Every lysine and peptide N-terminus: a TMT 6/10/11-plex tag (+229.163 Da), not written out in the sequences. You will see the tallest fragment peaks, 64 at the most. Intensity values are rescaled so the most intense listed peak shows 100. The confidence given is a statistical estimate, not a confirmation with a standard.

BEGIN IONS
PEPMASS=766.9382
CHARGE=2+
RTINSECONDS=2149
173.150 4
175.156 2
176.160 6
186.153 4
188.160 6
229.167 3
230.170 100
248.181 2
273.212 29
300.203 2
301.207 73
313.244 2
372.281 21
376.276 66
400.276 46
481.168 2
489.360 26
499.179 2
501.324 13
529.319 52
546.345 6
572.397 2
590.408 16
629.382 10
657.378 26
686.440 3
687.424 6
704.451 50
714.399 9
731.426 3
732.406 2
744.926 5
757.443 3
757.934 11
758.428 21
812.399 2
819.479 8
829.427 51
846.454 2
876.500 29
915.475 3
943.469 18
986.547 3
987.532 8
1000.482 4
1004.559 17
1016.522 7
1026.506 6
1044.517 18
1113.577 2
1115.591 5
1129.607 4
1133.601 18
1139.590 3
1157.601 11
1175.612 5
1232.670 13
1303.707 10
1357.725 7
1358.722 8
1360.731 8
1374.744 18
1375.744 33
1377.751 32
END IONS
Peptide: AVEQGDNTLK
Conf.: 99%
Next best: none in contention
Mods: only the fixed ones; Elemental formula: C60[13C]8H115N15[15N]2O22; Mass error: +0.4 ppm; Matched intensity: 82%; Bond coverage: 9 of 9; From protein: Laminin subunit gamma-1 (LanB2, P15215); Species: Drosophila melanogaster
Fragment ions: y1 +K = 376.276 | y2 +L = 489.360 | y3 +T = 590.408 | y4 +N = 704.451 | y5 +D = 819.479 | y6 +G = 876.500 | y7 +Q = 1004.559 | y8 +E = 1133.601 | y9 +V = 1232.670 | b1 +A = 301.207 | b2 +V = 400.276 | b3 +E = 529.319 | b4 +Q = 657.378 | b5 +G = 714.399 | b6 +D = 829.427 | b7 +N = 943.469 | b8 +T = 1044.517 | b9 +L = 1157.601 | y3-H2O = 572.397 | y4-H2O = 686.440 | y4-NH3 = 687.424 | y7-H2O = 986.547 | y7-NH3 = 987.532 | y8-H2O = 1115.591 | b6-NH3 = 812.399 | b8-H2O = 1026.506 | b9-H2O = 1139.590 | a1 = 273.212 | a2 = 372.281 | a3 = 501.324 | a4 = 629.382 | a7 = 915.475 | a8 = 1016.522 | a9 = 1129.607 | prec-H2O++ = 757.934 | prec-NH3++ = 758.428 | tag ion = 230.170

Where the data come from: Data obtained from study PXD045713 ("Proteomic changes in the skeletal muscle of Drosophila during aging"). Species sampled: Drosophila melanogaster. Recorded for this sample: run type: fraction series; strain: w1118; material: thorax (skeletal muscle), male; mixed conditions: age 1 week and 8 weeks; fraction: 7. The digesting enzyme was trypsin. Instrument and fragmentation method: Orbitrap Fusion, HCD.